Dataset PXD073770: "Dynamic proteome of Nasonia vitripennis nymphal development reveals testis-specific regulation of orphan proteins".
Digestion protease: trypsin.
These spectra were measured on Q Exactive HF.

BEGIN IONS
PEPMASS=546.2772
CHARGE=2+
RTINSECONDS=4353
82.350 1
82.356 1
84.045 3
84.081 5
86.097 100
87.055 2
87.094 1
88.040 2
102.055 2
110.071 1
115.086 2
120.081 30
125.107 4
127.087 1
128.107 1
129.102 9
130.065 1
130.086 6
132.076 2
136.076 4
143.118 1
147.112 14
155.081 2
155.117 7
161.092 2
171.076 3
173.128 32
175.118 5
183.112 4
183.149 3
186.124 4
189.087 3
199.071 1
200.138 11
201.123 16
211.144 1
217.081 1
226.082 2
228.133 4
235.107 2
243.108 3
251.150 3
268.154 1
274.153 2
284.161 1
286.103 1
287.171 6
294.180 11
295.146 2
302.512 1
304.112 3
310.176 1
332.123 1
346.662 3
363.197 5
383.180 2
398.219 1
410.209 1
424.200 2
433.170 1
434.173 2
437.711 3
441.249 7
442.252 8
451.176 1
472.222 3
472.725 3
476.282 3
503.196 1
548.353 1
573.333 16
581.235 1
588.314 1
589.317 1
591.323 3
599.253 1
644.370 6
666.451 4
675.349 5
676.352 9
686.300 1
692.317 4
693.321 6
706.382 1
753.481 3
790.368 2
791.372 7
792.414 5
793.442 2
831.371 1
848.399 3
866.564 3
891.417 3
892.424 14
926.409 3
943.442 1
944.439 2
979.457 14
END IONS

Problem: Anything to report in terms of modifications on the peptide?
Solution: No reportable modification.

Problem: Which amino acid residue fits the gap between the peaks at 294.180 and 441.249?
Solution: The match is phenylalanine (F): gap 147.069, residue mass 147.068.

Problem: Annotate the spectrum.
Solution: y1 147.112 | y2 294.180 | y3 441.249 | y4 588.314 | y5 675.349 | y6 790.368 | y7 891.417 | b2 201.123 | y1-H2O 129.102 | y1-NH3 130.086 | b2-H2O 183.112 | b3-H2O 284.161 | a2 173.128 | internal ST-CO 161.092 | internal ST-H2O 171.076 | internal ST 189.087 | internal TD-H2O 199.071 | internal TD 217.081 | internal SF 235.107 | internal STD-H2O 286.103 | internal STD 304.112 | Imm-K-NH3 84.081 | Imm-L/I 86.097 | Imm-D 88.040 | Imm-F 120.081

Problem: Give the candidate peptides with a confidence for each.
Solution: LSTDSFFFK 0.90

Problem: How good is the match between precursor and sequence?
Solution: That is an error of +5.8 ppm, since the calculated m/z is 546.2740.